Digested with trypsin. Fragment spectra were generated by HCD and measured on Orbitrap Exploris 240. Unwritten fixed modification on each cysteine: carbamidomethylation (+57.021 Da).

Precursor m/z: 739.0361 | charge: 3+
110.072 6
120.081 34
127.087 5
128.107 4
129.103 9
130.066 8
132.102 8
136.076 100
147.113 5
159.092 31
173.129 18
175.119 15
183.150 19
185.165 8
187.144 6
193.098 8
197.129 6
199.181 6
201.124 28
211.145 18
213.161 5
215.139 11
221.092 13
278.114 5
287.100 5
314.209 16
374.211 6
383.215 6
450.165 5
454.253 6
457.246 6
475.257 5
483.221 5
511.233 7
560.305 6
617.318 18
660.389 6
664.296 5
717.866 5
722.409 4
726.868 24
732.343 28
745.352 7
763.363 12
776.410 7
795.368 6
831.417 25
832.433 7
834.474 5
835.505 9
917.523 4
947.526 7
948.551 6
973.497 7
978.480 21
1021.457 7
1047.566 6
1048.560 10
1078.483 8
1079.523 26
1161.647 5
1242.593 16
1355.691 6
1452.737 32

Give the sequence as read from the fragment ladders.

The precursor has m/z 739.0361 and charge 3+, which gives a neutral mass of 2214.086 Da.

Take water plus a proton (19.018) as the start and read the y series from the C-terminus:
y1 175.119: +156.101 = R
y3 383.215: +208.096 = tentatively A + H, order unknown
y4 454.253: +71.038 = A
y5 617.318: +163.065 = Y
y6 732.343: +115.025 = D
y7 831.417: +99.074 = V
y8 978.480: +147.063 = F
y9 1079.523: +101.043 = T
y10 1242.593: +163.070 = Y
y11 1355.691: +113.098 = L/I
y12 1452.737: +97.046 = P
Delta (MH+ - last y): 762.36 = an unread stretch

b-ion ladder, read starting at the N-terminus, from a single proton (1.007):
b2 221.092: +220.085 = tentatively G + Y, order unknown
b3 278.114: +57.022 = G
b5 450.165: +172.051 = tentatively D + G, order unknown
b7 664.296: +214.131 = tentatively L/I + T, order unknown
b8 763.363: +99.067 = V
b10 973.497: +210.134 = tentatively L/I + P, order unknown

From these steps alone: <220.085>G<172.051><214.131>VPLYTFVDYA<208.096>R. Mass does not tell L from I, so L stands for either.

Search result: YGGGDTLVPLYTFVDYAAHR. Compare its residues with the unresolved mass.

220.085 Da is YG, whose residues add up to 220.085.
172.051 Da is GD, whose residues add up to 172.048.
214.131 Da is TL, whose residues add up to 214.132.
208.096 Da is AH, whose residues add up to 208.096.
Total: 2214.075 Da calculated, 2214.086 Da from the precursor.

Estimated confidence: almost certain, 99%
Identified fragments: 110.072 [Imm-H] | 120.081 [Imm-F] | 136.076 [Imm-Y] | 175.119 [y(1)+] | 183.150 [PL-CO internal] | 185.165 [LV-CO internal] | 187.144 [TL-CO internal] | 193.098 [a(2)+] | 197.129 [VP internal] | 211.145 [PL internal] | 213.161 [LV internal] | 215.139 [TL internal] | 221.092 [b(2)+] | 278.114 [b(3)+] | 287.100 [GGGD internal] | 314.209 [TLV internal] | 374.211 [PLY internal] | 383.215 [y(3)+] | 450.165 [b(5)+] | 454.253 [y(4)+] | 475.257 [PLYT internal] | 617.318 [y(5)+] | 664.296 [b(7)+] | 717.866 [y(12)-H2O++] | 726.868 [y(12)++] | 732.343 [y(6)+] | 745.352 [b(8)-H2O+] | 763.363 [b(8)+] | 776.410 [y(13)++] | 831.417 [y(7)+] | 973.497 [b(10)+] | 978.480 [y(8)+] | 1079.523 [y(9)+] | 1242.593 [y(10)+] | 1355.691 [y(11)+] | 1452.737 [y(12)+]